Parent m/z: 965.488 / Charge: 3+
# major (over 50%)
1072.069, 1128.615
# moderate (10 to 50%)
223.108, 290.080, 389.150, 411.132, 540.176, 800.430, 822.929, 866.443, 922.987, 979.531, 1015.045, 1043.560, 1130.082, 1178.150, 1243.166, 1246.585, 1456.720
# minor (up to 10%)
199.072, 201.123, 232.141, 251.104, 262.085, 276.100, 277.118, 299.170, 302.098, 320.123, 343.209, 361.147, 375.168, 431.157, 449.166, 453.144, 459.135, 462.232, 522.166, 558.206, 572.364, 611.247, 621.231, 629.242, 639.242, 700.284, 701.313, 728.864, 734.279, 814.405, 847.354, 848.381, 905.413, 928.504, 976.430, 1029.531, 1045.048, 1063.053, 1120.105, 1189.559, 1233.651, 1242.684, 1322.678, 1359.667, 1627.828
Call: SYC[Carbamidomethyl]EVLGGALLSPVSQSMATAAEGALRR
How sure: very likely, 90%
PTMs: carbamidomethylation on C3 | Chemical formula: C122H204N36O41S2 | Cleavages seen: 13 of 27 | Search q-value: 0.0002 | Source protein: C-type lectin domain-containing protein (DPMN_099164, A0A9D4R706) | Location: 49-76 | Species: Dreissena polymorpha | Measured neutral mass: 2893.442 Da
Fragment ions: 1072.069 is y22++, 1128.615 is y23++, 1043.560 is y21++, 866.443 is y17++, 290.080 is int C[Carbamidomethyl]E, 389.150 is int C[Carbamidomethyl]EV, 922.987 is y18++, 979.531 is y19++, 822.929 is y16++, 540.176 is b4, 1178.150 is y24++, 1015.045 is y20++, 223.108 is a2, 411.132 is b3, 572.364 is y5, 251.104 is b2, 522.166 is b4-H2O, 1627.828 is y16-NH3, 621.231 is b5-H2O, 1242.684 is y25++, 639.242 is b5, 611.247 is a5, 262.085 is int C[Carbamidomethyl]E-CO, 1063.053 is y22-H2O++, 1120.105 is y23-NH3++, 299.170 is int LGGA, 814.405 is y16-NH3++, 201.123 is int LS, 1233.651 is y12, 1322.678 is y26++, 375.168 is int MATA, 453.144 is int YC[Carbamidomethyl]E

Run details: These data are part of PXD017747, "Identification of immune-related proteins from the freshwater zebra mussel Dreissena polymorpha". Sample origin: Dreissena polymorpha. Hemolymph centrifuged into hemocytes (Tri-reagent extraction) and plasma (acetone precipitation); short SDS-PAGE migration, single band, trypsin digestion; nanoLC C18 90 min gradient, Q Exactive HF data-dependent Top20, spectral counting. The digestion used trypsin. What were the spectra measured on? Q Exactive HF.